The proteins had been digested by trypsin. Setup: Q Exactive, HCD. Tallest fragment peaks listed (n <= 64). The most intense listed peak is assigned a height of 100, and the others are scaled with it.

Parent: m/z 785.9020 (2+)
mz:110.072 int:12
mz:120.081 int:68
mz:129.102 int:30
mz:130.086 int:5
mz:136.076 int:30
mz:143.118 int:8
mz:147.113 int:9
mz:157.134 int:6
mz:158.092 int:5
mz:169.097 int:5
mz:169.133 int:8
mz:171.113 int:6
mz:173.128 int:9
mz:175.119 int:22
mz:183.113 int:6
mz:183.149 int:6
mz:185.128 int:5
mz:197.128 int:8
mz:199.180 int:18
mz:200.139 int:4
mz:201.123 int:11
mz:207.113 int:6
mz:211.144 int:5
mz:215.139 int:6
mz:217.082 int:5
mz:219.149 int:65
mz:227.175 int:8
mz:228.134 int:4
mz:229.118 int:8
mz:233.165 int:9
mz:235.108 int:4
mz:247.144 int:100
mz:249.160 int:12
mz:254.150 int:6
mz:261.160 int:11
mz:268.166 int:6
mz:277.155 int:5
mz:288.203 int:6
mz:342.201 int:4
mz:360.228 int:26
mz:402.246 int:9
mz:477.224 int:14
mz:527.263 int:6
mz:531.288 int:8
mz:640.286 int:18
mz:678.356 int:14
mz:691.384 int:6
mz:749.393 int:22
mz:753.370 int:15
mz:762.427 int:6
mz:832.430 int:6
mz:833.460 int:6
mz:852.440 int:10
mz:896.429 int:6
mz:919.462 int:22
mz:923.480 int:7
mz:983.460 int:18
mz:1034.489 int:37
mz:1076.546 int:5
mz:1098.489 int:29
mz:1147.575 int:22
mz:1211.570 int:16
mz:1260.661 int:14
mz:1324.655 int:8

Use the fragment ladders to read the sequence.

Precursor: m/z 785.9020; charge: 2+; neutral mass: 1569.789 Da.

y series from the C-terminal end, starting value H2O + H+ (19.018):
y1 175.119: +156.101 = R
y2 288.203: +113.084 = L/I
y3 402.246: +114.043 = N
y4 531.288: +129.042 = E
y5 678.356: +147.068 = F
y6 749.393: +71.037 = A
y7 896.429: +147.036 = M(+15.99)
y8 983.460: +87.031 = S
y9 1098.489: +115.029 = D
y10 1211.570: +113.081 = L/I
y11 1324.655: +113.085 = L/I
Last y -> MH+ (whole peptide): 246.14 = possibly F + V

Take a proton (1.007) as the start and read the b series from the N-terminus:
b2 247.144: +246.137 = possibly F + V
b3 360.228: +113.084 = L/I

These steps get as far as {246.137}LLDSM(ox)AFENLR, leaving the gaps open. Read L as L or I.

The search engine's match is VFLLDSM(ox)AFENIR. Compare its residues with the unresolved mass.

Gap 246.137 -> VF (246.137)
Its calculated mass is 1569.786 Da, and the precursor gives 1569.789.

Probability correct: 99%
Annotation: y1 at 175.119 | y2 at 288.203 | y3 at 402.246 | y4 at 531.288 | y5 at 678.356 | y6 at 749.393 | y7 at 896.429 | y8 at 983.460 | y9 at 1098.489 | y10 at 1211.570 | y11 at 1324.655 | b2 at 247.144 | b3 at 360.228 | y1-17 at 158.092 | y7-64 at 832.430 | y8-64 at 919.462 | y9-64 at 1034.489 | y10-64 at 1147.575 | y11-64 at 1260.661 | a2 at 219.149 | internal LL-28 at 199.180 | internal NI-28 at 200.139 | internal LD-28 at 201.123 | internal LL at 227.175 | internal NI at 228.134 | internal LD at 229.118 | internal FL-28 at 233.165 | internal FL at 261.160 | internal LLD at 342.201 | imm F at 120.081